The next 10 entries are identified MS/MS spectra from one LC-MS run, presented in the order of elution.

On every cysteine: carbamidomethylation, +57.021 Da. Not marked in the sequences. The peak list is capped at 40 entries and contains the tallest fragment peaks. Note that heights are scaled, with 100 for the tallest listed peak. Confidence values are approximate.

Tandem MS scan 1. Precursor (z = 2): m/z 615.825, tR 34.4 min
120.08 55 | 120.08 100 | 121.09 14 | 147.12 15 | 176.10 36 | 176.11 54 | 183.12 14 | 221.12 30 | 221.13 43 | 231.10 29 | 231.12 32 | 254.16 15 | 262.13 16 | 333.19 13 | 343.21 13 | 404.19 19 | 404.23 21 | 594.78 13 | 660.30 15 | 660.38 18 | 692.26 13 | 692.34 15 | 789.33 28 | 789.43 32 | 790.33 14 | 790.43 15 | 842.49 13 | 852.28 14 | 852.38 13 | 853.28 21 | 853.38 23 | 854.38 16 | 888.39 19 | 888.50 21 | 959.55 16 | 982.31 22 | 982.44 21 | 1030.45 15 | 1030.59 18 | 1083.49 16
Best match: VTAAVEAVNNSR
Estimated confidence: good, 90%
Other possibilities: none
Explained intensity: 19% | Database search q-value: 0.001 | Residues whose order the peaks leave open: V1-T2, A7-N10, S11-R12
Fragment ions: b2-H2O+ 183.12, b3-H2O+ 254.16, y2+ 262.13, b4+ 343.21, y6+ 660.38, y7+ 789.43, y7+ isotope 790.33, y8+ 888.50, y9+ 959.55, y10+ 1030.59

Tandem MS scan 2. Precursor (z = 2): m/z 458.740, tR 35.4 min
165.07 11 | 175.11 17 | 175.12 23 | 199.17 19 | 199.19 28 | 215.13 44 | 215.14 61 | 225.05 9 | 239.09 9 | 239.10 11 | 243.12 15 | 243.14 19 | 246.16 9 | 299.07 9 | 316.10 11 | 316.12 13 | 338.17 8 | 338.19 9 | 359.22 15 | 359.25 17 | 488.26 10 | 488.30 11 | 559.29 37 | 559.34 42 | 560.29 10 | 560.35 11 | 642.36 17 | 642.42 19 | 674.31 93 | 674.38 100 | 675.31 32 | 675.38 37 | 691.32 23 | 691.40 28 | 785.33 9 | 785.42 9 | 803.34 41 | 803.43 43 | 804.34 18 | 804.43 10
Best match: ELDAEIAR
Estimated confidence: good, 90%
Other possibilities: LDEAELAR - speculative, 5%
Explained intensity: 35% | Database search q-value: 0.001 | Residues whose order the peaks leave open: E1-L2
Fragment ions (best match): y1+ 175.12, a2+ 215.14, b2-H2O+ 225.05, b2+ 243.14, y2+ 246.16, y3+ 359.25, y4+ 488.30, y5+ 559.34, y5+ isotope 560.29, y6+ 674.38, y6+ isotope 675.31

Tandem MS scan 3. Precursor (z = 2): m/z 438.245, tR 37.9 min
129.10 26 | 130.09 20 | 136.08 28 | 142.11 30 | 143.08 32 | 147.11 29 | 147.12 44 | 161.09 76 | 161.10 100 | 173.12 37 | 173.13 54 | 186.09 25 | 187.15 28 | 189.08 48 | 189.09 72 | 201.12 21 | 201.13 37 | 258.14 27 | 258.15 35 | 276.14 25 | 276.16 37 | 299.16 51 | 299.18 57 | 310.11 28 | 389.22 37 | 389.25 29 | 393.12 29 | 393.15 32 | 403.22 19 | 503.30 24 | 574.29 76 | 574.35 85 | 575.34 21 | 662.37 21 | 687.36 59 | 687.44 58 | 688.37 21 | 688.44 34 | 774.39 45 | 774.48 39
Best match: TSLANIEK
Estimated confidence: firm, 99%
Other possibilities: none
Explained intensity: 36% | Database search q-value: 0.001 | Residues whose order the peaks leave open: none
Fragment ions: y1-H2O+ 129.10, y1+ 147.12, a2+ 161.10, b2+ 189.09, y2-H2O+ 258.14, y2+ 276.16, y3+ 389.22, y4+ 503.30, y5+ 574.35, y5+ isotope 575.34, y6+ 687.36, y7+ 774.39

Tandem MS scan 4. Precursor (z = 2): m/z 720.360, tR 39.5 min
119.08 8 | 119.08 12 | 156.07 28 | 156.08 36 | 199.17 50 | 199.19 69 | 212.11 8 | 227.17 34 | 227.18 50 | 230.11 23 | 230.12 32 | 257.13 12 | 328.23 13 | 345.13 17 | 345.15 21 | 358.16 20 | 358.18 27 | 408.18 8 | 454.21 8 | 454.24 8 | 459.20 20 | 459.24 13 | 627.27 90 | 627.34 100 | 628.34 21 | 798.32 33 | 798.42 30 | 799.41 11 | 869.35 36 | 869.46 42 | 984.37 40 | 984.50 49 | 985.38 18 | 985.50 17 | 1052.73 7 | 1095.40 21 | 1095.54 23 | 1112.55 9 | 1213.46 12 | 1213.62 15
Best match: LLTQDAGNPATTTH
Estimated confidence: firm, 99%
Other possibilities: none
Explained intensity: 49% | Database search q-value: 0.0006 | Residues whose order the peaks leave open: G7-N8, P9-A10
Fragment ions: y1+ 156.08, a2+ 199.19, b2+ 227.18, y2+ 257.13, b3+ 328.23, y3+ 358.18, y4+ 459.20, y6+ 627.34, y6+ isotope 628.34, y8+ 798.32, y9+ 869.46, y10+ 984.50, y10+ isotope 985.38, y11-NH3+ 1095.54, y11+ 1112.55, y12+ 1213.62

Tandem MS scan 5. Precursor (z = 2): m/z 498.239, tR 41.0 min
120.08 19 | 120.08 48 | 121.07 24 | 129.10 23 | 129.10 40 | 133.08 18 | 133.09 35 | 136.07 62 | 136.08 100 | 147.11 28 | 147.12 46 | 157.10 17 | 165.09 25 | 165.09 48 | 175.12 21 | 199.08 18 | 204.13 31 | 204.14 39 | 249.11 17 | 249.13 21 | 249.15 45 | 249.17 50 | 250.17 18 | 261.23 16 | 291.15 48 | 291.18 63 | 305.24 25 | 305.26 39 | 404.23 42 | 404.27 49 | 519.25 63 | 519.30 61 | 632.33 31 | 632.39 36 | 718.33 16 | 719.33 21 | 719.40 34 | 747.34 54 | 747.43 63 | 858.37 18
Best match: M[Oxidation]TDLDLSGK
Estimated confidence: firm, 99%
Other possibilities: none
Explained intensity: 34% | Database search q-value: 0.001 | Residues whose order the peaks leave open: M1-T2
Fragment ions: a1+ 120.08, y1-H2O+ 129.10, y1+ 147.12, y2+ 204.14, b2+ 249.17, y3+ 291.18, y4+ 404.27, y5+ 519.25, y6+ 632.39, y7+ 747.43

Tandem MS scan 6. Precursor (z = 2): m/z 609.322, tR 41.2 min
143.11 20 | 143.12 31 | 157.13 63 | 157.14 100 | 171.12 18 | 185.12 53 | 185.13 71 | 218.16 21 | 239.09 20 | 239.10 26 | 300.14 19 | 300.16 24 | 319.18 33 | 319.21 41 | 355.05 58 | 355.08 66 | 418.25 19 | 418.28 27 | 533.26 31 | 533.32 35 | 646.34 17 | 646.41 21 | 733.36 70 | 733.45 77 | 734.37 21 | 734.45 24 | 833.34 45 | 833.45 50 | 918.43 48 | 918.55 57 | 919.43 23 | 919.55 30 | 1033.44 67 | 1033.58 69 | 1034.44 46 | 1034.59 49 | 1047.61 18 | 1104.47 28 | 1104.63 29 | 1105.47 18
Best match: LADGQSIDVTAK
Estimated confidence: firm, 99%
Other possibilities: none
Explained intensity: 43% | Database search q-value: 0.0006 | Residues whose order the peaks leave open: G4-Q5, A11-K12
Fragment ions: a2+ 157.14, b2+ 185.13, y2+ 218.16, b3+ 300.16, y3+ 319.21, y4+ 418.28, y5+ 533.32, y6+ 646.41, y7+ 733.45, y7+ isotope 734.37, y9+ 918.55, y9+ isotope 919.43, y10+ 1033.58, y10+ isotope 1034.44, y11+ 1104.63, y11+ isotope 1105.47

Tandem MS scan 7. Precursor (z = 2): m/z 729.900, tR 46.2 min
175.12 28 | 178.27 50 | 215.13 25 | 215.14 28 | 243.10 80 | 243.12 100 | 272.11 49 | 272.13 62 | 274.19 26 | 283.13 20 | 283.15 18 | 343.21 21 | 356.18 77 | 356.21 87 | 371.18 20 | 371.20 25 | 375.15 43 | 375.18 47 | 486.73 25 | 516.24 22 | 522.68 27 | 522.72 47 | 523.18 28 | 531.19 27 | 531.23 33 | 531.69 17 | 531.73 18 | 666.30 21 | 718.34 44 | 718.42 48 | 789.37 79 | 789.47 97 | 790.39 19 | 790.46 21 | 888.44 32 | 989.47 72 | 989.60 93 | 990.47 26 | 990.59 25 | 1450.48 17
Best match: VGDVVTVAGQTGTVR
Estimated confidence: firm, 99%
Other possibilities: none
Explained intensity: 33% | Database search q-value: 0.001 | Residues whose order the peaks leave open: V1-D3, G9-G12
Fragment ions: y1+ 175.12, b3+ 272.13, y2+ 274.19, a4+ 343.21, b4+ 371.20, y3+ 375.18, y5-NH3+ 516.24, y7+ 718.42, y8+ 789.47, y8+ isotope 790.39, y9+ 888.44, y10+ 989.60, y10+ isotope 990.47

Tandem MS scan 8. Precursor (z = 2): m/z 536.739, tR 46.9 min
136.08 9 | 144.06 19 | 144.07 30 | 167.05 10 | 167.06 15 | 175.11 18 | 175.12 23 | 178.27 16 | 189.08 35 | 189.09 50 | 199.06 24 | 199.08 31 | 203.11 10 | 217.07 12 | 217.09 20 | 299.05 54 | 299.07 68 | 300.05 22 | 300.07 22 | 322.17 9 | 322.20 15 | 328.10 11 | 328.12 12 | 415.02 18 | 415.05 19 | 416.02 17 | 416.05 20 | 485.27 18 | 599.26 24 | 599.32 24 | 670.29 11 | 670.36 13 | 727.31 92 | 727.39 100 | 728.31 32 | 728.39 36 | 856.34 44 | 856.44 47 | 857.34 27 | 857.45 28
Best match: DTEGANYFR
Estimated confidence: firm, 99%
Other possibilities: none
Explained intensity: 38% | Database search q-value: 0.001 | Residues whose order the peaks leave open: D1-T2
Fragment ions: Y immonium 136.08, y1+ 175.12, a2+ 189.09, b2-H2O+ 199.08, b2+ 217.09, y2+ 322.20, b3-H2O+ 328.12, y3+ 485.27, y4+ 599.32, y5+ 670.36, y6+ 727.39, y6+ isotope 728.31, y7+ 856.44, y7+ isotope 857.34

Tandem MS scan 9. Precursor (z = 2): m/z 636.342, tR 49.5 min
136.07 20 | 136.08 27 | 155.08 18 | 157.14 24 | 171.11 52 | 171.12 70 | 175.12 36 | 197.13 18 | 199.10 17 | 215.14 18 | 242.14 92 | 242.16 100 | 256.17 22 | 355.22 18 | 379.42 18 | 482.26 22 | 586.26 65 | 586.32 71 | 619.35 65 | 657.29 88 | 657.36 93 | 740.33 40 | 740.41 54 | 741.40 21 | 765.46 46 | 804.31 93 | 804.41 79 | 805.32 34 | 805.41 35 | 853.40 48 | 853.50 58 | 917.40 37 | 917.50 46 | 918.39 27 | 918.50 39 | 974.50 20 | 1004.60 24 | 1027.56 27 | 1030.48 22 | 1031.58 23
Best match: VAALLM[Oxidation]APNEAR
Estimated confidence: firm, 99%
Other possibilities: none
Explained intensity: 37% | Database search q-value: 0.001 | Residues whose order the peaks leave open: V1-A2, P8-A11
Fragment ions: y1-H2O+ 157.14, b2+ 171.12, y1+ 175.12, b3+ 242.16, b4+ 355.22, y5+ 586.32, y6+ 657.36, b8-H2O+ 765.46, y7+ 804.31, y8+ 917.50, y8+ isotope 918.39, y9+ 1030.48

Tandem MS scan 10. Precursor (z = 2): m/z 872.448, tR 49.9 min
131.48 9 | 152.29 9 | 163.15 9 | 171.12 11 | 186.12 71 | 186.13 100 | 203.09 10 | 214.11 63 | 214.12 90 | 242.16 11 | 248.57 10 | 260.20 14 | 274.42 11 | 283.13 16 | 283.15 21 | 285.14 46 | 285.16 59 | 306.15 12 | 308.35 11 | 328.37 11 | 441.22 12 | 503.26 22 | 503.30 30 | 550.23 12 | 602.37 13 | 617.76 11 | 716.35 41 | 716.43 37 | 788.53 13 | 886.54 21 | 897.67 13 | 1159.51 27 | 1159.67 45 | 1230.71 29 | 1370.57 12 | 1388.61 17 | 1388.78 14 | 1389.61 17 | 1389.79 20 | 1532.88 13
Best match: NVAAGTAGTDAVNVDQLK
Estimated confidence: firm, 99%
Other possibilities: none
Explained intensity: 46% | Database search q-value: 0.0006 | Residues whose order the peaks leave open: N1-V2, G5-T6, G8-D10, A11-V12, D15-Q16, L17-K18
Fragment ions: a2+ 186.13, b2+ 214.12, y2-H2O+ 242.16, y2+ 260.20, b3+ 285.16, y4+ 503.30, y5+ 602.37, y6+ 716.35, y8+ 886.54, y11+ 1159.67, y12+ 1230.71, y14+ 1388.61

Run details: Proteolytic enzyme: trypsin. The peptides were measured on Orbitrap Fusion Lumos. Low-resolution MS/MS; allow 0.5 m/z on fragment masses.